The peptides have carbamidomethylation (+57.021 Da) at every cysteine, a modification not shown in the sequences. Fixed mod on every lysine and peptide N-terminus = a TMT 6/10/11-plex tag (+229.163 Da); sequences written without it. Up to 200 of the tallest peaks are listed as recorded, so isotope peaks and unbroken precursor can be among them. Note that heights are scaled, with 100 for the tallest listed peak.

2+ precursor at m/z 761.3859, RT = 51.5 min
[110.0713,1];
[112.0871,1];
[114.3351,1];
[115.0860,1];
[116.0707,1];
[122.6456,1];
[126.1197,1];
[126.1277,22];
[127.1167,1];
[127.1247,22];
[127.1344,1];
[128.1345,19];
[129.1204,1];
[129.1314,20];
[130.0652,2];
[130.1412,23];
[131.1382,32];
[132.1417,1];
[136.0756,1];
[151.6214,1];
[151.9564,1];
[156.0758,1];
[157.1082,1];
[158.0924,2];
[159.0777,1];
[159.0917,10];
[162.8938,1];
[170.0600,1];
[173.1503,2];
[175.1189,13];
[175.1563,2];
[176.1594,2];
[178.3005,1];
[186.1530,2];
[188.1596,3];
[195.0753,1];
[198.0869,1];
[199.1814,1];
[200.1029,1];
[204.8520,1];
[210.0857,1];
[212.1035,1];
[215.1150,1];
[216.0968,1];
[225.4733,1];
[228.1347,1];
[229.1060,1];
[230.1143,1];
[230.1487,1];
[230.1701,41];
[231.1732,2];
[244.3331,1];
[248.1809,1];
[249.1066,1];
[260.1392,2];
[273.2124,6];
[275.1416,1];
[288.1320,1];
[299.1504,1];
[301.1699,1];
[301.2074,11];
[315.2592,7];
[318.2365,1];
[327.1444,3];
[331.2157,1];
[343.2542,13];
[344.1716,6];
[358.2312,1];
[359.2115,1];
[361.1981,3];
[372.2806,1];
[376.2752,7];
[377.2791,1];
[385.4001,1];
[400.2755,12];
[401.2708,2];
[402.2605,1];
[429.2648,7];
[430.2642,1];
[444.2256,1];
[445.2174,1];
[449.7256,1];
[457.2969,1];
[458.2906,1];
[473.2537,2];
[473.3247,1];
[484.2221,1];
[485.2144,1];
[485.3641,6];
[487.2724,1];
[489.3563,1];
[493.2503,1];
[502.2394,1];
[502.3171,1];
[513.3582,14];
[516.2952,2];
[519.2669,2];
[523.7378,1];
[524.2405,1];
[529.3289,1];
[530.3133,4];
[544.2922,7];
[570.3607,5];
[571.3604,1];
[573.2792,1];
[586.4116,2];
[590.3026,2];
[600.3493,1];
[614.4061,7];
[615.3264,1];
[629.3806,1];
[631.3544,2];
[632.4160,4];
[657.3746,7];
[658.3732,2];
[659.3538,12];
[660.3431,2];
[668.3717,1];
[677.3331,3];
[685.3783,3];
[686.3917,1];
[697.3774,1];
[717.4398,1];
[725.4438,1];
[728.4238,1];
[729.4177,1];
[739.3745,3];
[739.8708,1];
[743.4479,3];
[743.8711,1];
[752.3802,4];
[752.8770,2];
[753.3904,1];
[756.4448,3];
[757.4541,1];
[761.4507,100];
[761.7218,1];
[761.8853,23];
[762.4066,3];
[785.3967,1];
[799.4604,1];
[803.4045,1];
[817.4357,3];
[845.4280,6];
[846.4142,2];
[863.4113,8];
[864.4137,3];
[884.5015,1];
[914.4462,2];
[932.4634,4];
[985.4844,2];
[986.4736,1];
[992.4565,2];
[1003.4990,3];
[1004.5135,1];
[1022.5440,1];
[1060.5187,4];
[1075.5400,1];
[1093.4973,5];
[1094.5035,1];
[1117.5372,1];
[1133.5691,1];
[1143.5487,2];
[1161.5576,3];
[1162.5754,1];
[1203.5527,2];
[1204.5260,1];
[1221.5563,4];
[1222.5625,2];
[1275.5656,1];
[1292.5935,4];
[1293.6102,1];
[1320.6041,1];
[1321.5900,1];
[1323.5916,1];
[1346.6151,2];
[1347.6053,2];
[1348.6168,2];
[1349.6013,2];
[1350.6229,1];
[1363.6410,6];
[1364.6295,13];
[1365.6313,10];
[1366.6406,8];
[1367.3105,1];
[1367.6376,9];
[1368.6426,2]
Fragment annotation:
- 230.17: cleaved tag
- 131.14: reporter ion
- 130.14: reporter ion
- 126.13: reporter ion
- 127.12: reporter ion
- 129.13: reporter ion
- 128.13: reporter ion
- 175.12: y1
- 659.35: b4
- 301.21: b1
- 159.09: immonium W
- 863.41: y7
- 429.26: b2
- 273.21: a1
- 845.43: b5
- 344.17: y2-NH3
- 1093.50: y9
- 932.46: b6
- 1221.56: y10
- 752.38: precursor-H2O(2+)
- 530.31: b3
- 1060.52: b8
- 1161.56: b9
- 361.20: y2
- 677.33: y6
- 817.44: a5
- 1003.50: b7
- 864.41: y7 M+1
- 752.88: precursor-H2O(2+) M+1
- 519.27: y4
- 992.46: y8
- 1143.55: b9-H2O
- 158.09: y1-NH3
- 631.35: a4
- 401.27: a2
- 590.30: y5
- 914.45: b6-H2O
- 231.17: cleaved tag M+1
- 1222.56: y10 M+1
- 985.48: b7-H2O
- 1203.55: y10-H2O
- 1204.53: y10-NH3
- 502.24: y4-NH3
- 1133.57: a9
- 502.32: a3
- 1094.50: y9 M+1
- 445.22: y3-NH3
- 230.11: internal AGT
- 212.10: internal AGT-H2O
- 127.13: reporter ion
- 444.23: y3-H2O
- 132.14: reporter ion M+1
- 430.26: b2 M+1
- 573.28: y5-NH3
- 216.10: internal SAG
- 986.47: b7-NH3
- 112.09: immonium R-NH3
- 157.11: y1-H2O
- 126.12: reporter ion
- 198.09: internal SAG-H2O
Peptide matches:
  AQTEWSAGTWR [99%]
Cleavages seen: 10 of 10
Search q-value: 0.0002
Organism: Mus musculus
Residues whose order the peaks leave open: none

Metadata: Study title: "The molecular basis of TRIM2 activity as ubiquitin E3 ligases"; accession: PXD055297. The study's record names Homo sapiens and Mus musculus. Conditions of this sample: method: TMT isobaric labelling, high pH reversed-phase fractionation, nanoLC-MS/MS DDA; fraction: fraction 10. Protease: trypsin. Method used for fragmentation: HCD.